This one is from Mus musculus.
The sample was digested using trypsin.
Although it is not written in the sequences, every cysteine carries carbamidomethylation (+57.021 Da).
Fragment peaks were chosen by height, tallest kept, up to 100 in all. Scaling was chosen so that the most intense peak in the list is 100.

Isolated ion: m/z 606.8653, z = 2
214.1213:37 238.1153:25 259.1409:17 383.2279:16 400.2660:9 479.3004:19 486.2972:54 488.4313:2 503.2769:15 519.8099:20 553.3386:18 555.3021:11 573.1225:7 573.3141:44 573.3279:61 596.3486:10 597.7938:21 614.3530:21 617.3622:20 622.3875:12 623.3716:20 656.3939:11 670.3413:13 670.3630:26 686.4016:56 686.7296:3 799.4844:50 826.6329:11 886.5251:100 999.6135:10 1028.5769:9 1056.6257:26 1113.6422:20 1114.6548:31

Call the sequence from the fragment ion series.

The neutral mass of the precursor (m/z 606.8653, 2+) is 1211.716 Da.

y ladder as read from the C-terminus, with water plus a proton (19.018) as the base:
y? 486.2972: +467.2794 = an unresolved gap
y? 573.3279: +87.0307 = S
y? 686.4016: +113.0737 = L/I
y? 799.4844: +113.0828 = L/I
y? 886.5251: +87.0407 = S
y? 999.6135: +113.0884 = L/I
y? 1056.6257: +57.0122 = G
y? 1113.6422: +57.0165 = G
Remainder from the last y ion to MH+: 99.08 = V

Putting the steps together: VGGLSLLS<467.2794>. This is not a full sequence. L is written for L/I.

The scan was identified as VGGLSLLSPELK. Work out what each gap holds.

467.2794 Da is PELK, whose residues add up to 467.274.
Total: 1211.713 Da calculated, 1211.716 Da from the precursor.

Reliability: 99%
Identified fragments: 214.12 -> b3 | 486.30 -> y4 | 519.81 -> y10-H2O²⁺ | 573.33 -> y5 | 622.39 -> b7-H2O | 686.40 -> y6 | 799.48 -> y7 | 886.53 -> y8 | 999.61 -> y9 | 1056.63 -> y10 | 1113.64 -> y11